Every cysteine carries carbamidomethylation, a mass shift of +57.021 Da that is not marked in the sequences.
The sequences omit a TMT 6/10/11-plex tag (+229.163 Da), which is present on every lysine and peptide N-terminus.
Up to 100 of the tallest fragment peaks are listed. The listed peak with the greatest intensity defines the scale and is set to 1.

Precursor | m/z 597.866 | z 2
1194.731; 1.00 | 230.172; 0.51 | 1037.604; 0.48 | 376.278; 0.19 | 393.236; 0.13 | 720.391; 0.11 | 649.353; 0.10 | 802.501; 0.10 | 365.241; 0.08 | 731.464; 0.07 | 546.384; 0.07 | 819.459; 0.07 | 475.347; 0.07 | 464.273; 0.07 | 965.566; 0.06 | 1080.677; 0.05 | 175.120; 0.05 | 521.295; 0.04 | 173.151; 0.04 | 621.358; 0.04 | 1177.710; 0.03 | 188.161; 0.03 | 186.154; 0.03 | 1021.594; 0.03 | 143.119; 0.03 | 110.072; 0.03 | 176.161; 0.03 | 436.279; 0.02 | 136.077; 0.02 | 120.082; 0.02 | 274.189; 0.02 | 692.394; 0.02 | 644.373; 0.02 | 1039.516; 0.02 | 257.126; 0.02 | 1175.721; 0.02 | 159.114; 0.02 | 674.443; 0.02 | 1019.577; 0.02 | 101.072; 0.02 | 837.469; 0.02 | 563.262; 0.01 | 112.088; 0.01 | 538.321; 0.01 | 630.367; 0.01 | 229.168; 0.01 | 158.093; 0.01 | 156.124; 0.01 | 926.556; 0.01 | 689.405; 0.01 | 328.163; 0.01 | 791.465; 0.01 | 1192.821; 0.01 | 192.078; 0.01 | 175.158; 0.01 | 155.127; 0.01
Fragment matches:
y1 +K: 376.28
y2 +V: 475.35
y3 +A: 546.38
y4 +Q: 674.44
y5 +G: 731.46
y6 +A: 802.50
b1 +Y: 393.24
b2 +A: 464.27
b3 +G: 521.30
b4 +Q: 649.35
b5 +A: 720.39
b6 +V: 819.46
a1: 365.24
a2: 436.28
a4: 621.36
a5: 692.39
a6: 791.47
prec: 1194.73
int. AGQ: 257.13
int. AGQA: 328.16
imm. Q: 101.07
imm. Y: 136.08
intact tag: 230.17
Putative peptide: YAGQAVK
Confidence in the match: 99%
Elemental formula: C49[13C]8H93N11[15N]2O14; Monoisotopic mass: 1193.7174 Da; Intensity explained: 70%; Protein match: Co-chaperonin GroES (groES, Q0KDR8); Position in protein: 70-76; Protein's organism: Cupriavidus necator; Residues whose order the peaks leave open: none

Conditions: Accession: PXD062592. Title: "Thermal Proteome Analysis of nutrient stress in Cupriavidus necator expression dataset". Origin (species): Cupriavidus necator H16. Recorded for this sample: strain: H16; material: cells. Peptides were produced with trypsin as the protease. Mass spectrometer used: Q Exactive. Fragment m/z values are singly charged equivalents where a charge could be assigned, and as recorded otherwise.